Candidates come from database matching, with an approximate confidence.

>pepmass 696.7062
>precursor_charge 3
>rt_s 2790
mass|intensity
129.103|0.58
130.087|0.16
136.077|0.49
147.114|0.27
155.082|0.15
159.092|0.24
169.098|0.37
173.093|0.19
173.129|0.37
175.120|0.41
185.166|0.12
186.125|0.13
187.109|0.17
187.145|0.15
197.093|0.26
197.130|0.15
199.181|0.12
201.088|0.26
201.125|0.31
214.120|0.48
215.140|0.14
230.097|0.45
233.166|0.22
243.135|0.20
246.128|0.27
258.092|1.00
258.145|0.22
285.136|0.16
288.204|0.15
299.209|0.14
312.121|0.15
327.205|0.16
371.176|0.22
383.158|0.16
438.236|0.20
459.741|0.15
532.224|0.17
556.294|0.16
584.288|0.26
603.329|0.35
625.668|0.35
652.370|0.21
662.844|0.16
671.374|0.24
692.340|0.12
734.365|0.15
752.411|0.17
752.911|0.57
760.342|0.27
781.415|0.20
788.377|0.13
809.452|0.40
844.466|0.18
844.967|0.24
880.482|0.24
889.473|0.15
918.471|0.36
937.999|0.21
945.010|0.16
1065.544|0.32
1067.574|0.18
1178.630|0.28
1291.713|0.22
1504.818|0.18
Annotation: {"y1-H2O": 129.103, "y1-NH3": 130.087, "imm(Y)": 136.077, "y1": 147.114, "a2": 186.125, "b2-NH3": 197.093, "b2": 214.120, "y2-NH3": 258.145, "internal IGGV": 327.205, "internal PC[+57.0215]I": 371.176, "y3": 438.236, "y7²⁺": 459.741, "a5": 556.294, "b5": 584.288, "y16³⁺": 625.668, "y5": 652.370, "y13²⁺": 752.911, "y6": 781.415, "y14²⁺": 809.452, "y15²⁺": 889.473, "y7": 918.471, "y16²⁺": 937.999, "y8": 1065.544, "y9": 1178.630, "y10": 1291.713, "y13": 1504.818}
Shortlist: {"VNPC[+57.0215]IGGVILFHETLYQK": "99%"}
Modified residues: carbamidomethylation on C4
Calculated monoisotopic mass: 2087.0874 Da
Bonds covered: 12 of 17
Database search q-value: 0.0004
Protein: Fructose-bisphosphate aldolase A (ALDOA, P04075)
Taxon: Homo sapiens
Neutral mass: 2087.097 Da

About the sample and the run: Species sampled: Homo sapiens. Conditions of this sample: material: lens fiber cells; extract: urea-insoluble fraction; lens region: inner nucleus. Protease used: trypsin. Acquisition details: instrument Q Exactive, fragmentation HCD.